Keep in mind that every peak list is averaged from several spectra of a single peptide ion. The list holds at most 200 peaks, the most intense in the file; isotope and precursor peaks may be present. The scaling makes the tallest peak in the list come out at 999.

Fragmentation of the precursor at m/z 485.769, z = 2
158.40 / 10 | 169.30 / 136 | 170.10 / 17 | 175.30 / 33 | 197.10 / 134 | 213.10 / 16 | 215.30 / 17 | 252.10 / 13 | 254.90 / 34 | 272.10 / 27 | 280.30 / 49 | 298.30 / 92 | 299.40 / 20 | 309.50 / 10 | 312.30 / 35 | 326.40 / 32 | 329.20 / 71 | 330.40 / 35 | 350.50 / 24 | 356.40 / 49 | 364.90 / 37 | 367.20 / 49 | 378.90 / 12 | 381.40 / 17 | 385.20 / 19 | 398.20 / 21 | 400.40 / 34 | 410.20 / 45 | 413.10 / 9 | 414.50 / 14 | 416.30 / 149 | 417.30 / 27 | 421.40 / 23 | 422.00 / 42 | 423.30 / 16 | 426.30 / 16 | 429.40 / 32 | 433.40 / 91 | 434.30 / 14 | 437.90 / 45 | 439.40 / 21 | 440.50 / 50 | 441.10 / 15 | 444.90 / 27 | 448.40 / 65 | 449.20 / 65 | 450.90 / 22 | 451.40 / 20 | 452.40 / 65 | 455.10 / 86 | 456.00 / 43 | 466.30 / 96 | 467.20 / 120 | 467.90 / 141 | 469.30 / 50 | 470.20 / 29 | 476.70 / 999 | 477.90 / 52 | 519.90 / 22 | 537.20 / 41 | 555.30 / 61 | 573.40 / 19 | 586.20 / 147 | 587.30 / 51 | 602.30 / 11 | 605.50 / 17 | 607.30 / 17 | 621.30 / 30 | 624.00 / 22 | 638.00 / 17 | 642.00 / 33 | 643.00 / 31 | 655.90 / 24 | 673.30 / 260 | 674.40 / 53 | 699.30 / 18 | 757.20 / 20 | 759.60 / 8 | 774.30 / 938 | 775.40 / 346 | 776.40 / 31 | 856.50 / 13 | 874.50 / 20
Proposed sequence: PVTSVASGPR
ID confidence: confident
Could also be: none
Elemental formula: C41H71N13O14; Calculated mass: 969.5243 Da; Explained intensity: 65%; Bond coverage: 7 of 9; Order taken from the database: P1-V2, V5-A6
Labelled peaks:
m/z 476.70: precursor-H2O++
m/z 774.30: y8
m/z 775.40: y8 isotope
m/z 673.30: y7
m/z 416.30: y4
m/z 586.20: y6
m/z 169.30: a2
m/z 197.10: b2
m/z 466.30: b5-H2O
m/z 298.30: b3
m/z 329.20: y3
m/z 555.30: b6
m/z 674.40: y7 isotope
m/z 587.30: y6 isotope
m/z 469.30: y5-H2O
m/z 367.20: b4-H2O
m/z 537.20: b6-H2O
m/z 175.30: y1
m/z 272.10: y2
m/z 417.30: y4 isotope
m/z 398.20: y4-H2O

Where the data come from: Source species: Escherichia coli. The experiment used CID for fragmentation. Fragment masses are of low resolution, good to about 0.5 m/z.